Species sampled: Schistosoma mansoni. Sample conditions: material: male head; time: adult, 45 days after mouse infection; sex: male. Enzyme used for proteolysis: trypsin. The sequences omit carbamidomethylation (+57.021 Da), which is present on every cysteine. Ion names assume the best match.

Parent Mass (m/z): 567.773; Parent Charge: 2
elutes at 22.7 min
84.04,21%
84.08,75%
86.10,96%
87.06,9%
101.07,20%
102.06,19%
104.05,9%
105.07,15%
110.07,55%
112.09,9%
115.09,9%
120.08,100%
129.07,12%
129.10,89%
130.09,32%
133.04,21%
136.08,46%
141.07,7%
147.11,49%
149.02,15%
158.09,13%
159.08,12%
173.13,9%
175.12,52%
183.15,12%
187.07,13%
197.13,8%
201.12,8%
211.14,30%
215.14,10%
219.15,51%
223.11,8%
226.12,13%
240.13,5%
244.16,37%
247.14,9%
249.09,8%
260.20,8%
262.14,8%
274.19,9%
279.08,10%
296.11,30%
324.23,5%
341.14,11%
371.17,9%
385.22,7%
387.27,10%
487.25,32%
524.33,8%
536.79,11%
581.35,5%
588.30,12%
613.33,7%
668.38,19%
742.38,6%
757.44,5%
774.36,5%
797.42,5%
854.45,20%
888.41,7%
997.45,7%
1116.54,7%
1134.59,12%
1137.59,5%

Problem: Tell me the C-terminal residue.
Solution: Lysine, i.e. K.

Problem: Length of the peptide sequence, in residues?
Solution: Number of residues: 10.

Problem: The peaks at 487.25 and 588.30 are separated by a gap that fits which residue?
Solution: Observed 101.05, residue mass 101.05, matched to threonine (T).

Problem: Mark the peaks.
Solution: imm. Q-NH3 = 84.04, imm. K-NH3 = 84.08, imm. N = 87.06, imm. Q = 101.07, imm. F = 120.08, y1-H2O = 129.10, y1-NH3 = 130.09, y1 = 147.11, a2 = 219.15, b2 = 247.14, y2 = 262.14, PQD internal = 341.14, y4 = 487.25, y5 = 588.30, y7 = 774.36, y8 = 888.41

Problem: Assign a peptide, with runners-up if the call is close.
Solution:
* FVNADTPQDK 0.99

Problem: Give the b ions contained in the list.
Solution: b2.

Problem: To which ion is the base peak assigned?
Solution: Peak m/z 120.08 -> imm. F: the immonium ion of phenylalanine.

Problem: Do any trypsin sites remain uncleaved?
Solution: No.